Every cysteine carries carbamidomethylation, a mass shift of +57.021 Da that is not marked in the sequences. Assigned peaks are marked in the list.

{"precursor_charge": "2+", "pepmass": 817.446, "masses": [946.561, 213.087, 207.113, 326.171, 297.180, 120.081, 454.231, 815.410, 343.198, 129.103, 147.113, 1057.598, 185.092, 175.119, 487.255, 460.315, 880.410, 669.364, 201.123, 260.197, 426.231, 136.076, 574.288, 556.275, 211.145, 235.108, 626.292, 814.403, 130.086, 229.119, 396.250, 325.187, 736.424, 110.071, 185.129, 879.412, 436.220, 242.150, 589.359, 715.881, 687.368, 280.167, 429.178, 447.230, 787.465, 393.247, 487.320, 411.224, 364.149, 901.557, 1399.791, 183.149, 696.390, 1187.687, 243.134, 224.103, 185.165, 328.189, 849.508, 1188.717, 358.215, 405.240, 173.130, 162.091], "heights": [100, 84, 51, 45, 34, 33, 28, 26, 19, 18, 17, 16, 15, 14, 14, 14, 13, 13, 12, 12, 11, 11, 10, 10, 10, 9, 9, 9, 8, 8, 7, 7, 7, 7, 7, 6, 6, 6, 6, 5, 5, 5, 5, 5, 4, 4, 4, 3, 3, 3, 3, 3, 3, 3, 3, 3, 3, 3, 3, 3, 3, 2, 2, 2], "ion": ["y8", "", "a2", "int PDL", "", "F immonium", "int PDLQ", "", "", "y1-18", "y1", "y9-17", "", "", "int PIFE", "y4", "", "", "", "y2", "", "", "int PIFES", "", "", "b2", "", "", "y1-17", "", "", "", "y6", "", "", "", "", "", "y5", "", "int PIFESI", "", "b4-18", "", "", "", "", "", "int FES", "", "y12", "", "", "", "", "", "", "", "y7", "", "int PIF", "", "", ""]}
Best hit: SFPDLQPIFESILK, 99%
Modifications: none
Formula: C78H120N16O22
Explained intensity: 50%
Backbone bonds with an ion: 8 of 13
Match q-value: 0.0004
Observed mass: 1632.877 Da
Order not fixed by the main ion series: S1-F2, P3-Q6, S11-I12

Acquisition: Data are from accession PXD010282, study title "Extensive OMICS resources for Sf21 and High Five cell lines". The study's record names Spodoptera frugiperda and Trichoplusia ni. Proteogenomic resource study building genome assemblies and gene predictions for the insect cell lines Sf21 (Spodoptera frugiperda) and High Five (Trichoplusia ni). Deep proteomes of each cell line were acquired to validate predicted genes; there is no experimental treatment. Experimental condition: strain: Sf21; material: cells; extract: tryptic peptides, high pH reversed-phase prefractionated; method: MaxQuant Andromeda peak list, HCD FTMS. The digestion used trypsin. Where isotope peaks gave a fragment's charge, it was converted to its singly charged m/z.